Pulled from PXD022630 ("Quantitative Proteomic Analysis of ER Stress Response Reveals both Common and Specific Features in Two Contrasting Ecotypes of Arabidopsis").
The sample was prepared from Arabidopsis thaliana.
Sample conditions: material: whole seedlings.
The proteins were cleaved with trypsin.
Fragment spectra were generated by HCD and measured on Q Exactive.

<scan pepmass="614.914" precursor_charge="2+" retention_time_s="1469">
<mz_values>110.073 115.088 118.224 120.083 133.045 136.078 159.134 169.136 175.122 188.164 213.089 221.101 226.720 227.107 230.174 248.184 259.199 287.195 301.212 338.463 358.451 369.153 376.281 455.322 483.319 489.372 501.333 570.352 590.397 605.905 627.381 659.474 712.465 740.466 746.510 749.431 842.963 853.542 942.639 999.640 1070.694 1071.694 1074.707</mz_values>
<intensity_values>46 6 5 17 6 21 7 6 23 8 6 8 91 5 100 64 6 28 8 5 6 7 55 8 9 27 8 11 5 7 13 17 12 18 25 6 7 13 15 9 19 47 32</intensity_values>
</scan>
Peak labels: 376.281 -> y1, 489.372 -> y2, 659.474 -> y4, 746.510 -> y5, 942.639 -> y7, 287.195 -> b1, 483.319 -> b3, 570.352 -> b4, 627.381 -> b5, 740.466 -> b6, 853.542 -> b7, 259.199 -> a1, 455.322 -> a3, 712.465 -> a6, 605.905 -> prec-H2O²⁺, 230.174 -> whole tag
Rank 1: (+229.16)-GPVSGILK(+229.16)
Reliability: very strong
Elemental formula: C51[13C]8H103N11[15N]2O14; Precursor neutral mass: 1227.813 Da; Residues whose order the peaks leave open: P2-V3